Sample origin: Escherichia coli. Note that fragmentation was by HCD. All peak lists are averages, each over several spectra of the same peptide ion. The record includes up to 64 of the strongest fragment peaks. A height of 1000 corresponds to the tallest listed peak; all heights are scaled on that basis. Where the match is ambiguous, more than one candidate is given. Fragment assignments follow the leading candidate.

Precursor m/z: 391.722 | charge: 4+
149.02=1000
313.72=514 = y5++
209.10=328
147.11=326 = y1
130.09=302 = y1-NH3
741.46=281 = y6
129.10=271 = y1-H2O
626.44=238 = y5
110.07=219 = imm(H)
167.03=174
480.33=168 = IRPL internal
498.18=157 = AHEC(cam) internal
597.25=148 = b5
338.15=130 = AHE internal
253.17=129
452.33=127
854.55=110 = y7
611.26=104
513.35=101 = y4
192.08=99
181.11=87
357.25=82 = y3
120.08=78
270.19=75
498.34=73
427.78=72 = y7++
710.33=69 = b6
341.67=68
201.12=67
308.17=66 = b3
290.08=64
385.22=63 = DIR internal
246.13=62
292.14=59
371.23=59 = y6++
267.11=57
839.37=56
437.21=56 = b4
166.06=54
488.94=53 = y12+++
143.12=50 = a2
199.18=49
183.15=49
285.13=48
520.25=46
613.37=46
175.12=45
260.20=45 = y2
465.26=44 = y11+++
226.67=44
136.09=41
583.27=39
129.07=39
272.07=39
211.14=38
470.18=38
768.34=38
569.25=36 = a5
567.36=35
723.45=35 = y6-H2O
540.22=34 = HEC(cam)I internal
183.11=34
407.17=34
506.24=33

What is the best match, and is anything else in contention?
VAHEC(cam)ILDIRPLK [0.99]